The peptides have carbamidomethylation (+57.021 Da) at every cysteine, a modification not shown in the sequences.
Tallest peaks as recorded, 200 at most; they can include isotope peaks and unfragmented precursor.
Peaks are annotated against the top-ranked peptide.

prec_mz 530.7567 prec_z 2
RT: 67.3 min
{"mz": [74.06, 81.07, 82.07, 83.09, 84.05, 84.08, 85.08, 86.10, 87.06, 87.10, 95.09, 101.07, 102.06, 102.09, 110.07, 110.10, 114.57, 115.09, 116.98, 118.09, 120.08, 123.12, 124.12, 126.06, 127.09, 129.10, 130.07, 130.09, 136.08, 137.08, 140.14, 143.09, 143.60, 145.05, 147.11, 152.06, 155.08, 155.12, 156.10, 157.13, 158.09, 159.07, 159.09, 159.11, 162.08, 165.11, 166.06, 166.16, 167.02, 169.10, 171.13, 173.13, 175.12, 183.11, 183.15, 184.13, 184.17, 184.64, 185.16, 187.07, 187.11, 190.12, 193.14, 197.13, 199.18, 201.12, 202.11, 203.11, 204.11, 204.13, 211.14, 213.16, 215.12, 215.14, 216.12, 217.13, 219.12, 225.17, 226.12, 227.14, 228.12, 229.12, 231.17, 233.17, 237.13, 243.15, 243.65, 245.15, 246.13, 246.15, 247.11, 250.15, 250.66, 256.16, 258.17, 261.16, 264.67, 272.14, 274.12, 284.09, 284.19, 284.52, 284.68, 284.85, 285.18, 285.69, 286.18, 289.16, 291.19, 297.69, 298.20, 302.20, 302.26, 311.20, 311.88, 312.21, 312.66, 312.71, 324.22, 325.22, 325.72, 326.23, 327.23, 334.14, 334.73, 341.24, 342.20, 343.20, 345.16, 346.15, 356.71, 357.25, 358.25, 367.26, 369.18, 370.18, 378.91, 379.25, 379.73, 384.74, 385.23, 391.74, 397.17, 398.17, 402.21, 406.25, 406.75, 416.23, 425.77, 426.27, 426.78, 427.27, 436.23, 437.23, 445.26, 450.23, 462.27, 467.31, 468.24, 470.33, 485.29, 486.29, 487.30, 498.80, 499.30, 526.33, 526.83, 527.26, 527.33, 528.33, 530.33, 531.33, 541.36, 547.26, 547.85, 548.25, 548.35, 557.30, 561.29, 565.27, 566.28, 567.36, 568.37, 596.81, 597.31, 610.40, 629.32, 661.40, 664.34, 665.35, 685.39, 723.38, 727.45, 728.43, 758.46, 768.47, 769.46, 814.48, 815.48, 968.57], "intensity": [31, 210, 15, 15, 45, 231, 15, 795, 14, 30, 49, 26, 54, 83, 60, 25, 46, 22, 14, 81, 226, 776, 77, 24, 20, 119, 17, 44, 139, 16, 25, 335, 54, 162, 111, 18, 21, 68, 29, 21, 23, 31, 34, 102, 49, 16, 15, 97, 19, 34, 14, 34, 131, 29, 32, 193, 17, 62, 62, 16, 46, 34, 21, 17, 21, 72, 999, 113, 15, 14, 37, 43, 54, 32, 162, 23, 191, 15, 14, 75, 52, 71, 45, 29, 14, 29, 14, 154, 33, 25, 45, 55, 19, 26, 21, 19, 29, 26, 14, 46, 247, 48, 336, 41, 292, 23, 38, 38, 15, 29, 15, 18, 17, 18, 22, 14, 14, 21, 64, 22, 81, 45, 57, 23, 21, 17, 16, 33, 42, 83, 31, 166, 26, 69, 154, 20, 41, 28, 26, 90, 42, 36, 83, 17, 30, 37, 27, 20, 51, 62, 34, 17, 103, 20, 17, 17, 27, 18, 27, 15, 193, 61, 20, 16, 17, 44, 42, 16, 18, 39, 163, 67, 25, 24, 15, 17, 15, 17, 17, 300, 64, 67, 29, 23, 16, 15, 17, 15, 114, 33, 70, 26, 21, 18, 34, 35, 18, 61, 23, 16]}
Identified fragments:
175.12 y1
289.16 y2
436.23 y3
565.27 y4
664.34 y5
284.09 b3
397.17 b4
158.09 y1-NH3
272.14 y2-NH3
547.26 y4-H2O
548.25 y4-NH3
84.05 a1
369.18 a4
86.10 imm. L/I
87.06 imm. N
101.07 imm. Q
102.06 imm. E
120.08 imm. F
87.10 imm. L/I M+1
370.18 a4 M+1
398.17 b4 M+1
437.23 y3 M+1
566.28 y4 M+1
665.35 y5 M+1
Ranked matches:
- (pyro)-QGDLVEFNR (0.99)
PTMs: cyclisation to pyroglutamate on the N-terminus
Formula: C46H69N13O16
Bonds covered: 6 of 8
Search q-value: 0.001
Source protein: PCI domain-containing protein (Esi_0047_0017, D7G271)
Organism: Ectocarpus siliculosus
Neutral mass: 1059.499 Da

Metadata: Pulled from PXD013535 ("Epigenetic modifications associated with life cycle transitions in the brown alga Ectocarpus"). Organism(s): Ectocarpus siliculosus. Experimental condition: strain: Ec32; material: histones from isolated nuclei; extract: acid-extracted histones, SDS-PAGE gel band, protease digest. Proteins were proteolysed with trypsin. Fragment spectra were generated by HCD and measured on Q Exactive HF-X.